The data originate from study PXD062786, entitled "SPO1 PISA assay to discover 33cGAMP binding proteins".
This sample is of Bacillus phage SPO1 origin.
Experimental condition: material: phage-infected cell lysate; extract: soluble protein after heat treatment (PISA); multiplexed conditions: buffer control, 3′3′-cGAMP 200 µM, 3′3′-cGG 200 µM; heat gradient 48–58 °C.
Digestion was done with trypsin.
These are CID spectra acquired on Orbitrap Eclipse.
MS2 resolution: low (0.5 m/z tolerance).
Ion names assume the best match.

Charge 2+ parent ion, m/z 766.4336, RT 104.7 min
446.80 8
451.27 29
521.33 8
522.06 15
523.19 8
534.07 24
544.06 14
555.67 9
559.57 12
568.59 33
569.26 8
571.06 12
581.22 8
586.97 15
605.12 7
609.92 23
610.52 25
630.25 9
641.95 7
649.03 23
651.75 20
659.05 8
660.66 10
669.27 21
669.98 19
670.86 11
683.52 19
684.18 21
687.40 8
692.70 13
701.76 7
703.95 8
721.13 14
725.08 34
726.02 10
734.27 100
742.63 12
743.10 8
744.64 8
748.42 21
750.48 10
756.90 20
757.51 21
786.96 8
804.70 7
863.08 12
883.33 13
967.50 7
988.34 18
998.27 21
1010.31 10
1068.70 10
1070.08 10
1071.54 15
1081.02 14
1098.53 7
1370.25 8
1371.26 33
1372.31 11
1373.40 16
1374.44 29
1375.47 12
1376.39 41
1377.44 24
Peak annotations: {"451.27": "y1 +K(+304.21)", "522.06": "y2 +A", "669.27": "y3 +F", "883.33": "y5 +TL", "998.27": "y6 +D", "534.07": "b3 +(+304.21)-GGD", "649.03": "b4 +D", "863.08": "b6 +TL", "1010.31": "b7 +F", "757.51": "prec-H2O++"}
Putative peptide: (+304.21)-GGDDTLFAK(+304.21)
Est. probability: 90%
Modified residues: a TMTpro tag on the N-terminus and a TMTpro tag on K9
Formula: C56[13C]14H112N12[15N]4O21
Theoretical neutral mass: 1530.8539 Da
Mass error: -0.8 ppm
Bond coverage: 5 of 8
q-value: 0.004
Measured neutral mass: 1530.853 Da
Order taken from the database: G1-D3, T5-L6